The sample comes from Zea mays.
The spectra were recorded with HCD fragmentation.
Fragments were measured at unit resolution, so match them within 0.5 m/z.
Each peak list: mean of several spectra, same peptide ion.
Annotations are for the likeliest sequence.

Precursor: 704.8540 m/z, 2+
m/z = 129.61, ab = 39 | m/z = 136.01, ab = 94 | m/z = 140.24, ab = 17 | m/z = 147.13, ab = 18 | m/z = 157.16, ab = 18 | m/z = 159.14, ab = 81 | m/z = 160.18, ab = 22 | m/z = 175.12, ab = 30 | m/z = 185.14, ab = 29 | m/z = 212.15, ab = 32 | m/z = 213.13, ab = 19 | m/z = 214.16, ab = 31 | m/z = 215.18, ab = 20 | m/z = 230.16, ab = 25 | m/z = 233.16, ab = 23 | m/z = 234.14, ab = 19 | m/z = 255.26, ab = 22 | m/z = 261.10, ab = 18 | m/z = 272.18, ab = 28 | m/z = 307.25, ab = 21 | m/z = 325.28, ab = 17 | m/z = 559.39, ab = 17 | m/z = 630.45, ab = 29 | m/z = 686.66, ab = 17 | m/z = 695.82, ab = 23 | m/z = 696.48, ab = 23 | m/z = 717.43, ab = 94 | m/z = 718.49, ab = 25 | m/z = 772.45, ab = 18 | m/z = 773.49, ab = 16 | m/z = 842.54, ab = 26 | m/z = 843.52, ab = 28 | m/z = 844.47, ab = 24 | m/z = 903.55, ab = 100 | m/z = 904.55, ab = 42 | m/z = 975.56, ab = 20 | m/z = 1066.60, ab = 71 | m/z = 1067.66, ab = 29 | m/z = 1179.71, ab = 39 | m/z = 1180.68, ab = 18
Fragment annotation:
- y7, 903.55
- Y immonium, 136.01
- y6, 717.43
- W immonium, 159.14
- y8, 1066.60
- y7 M+1, 904.55
- y9, 1179.71
- b2-H2O, 212.15
- y1, 175.12
- y8 M+1, 1067.66
- y5, 630.45
- y2, 272.18
- b2, 230.16
- y6 M+1, 718.49
- precursor-H2O^2, 695.82
- y2-NH3, 255.26
- y9 M+1, 1180.68
- y1-H2O, 157.16
- b3-H2O, 325.28
- y4, 559.39
Call: QTLYWSATWPR - 99%
PTMs: none; Elemental formula: C67H93N17O17; Monoisotopic mass: 1407.6935 Da; Intensity explained: 65%; Residues whose order the peaks leave open: Q1-T2, T8-W9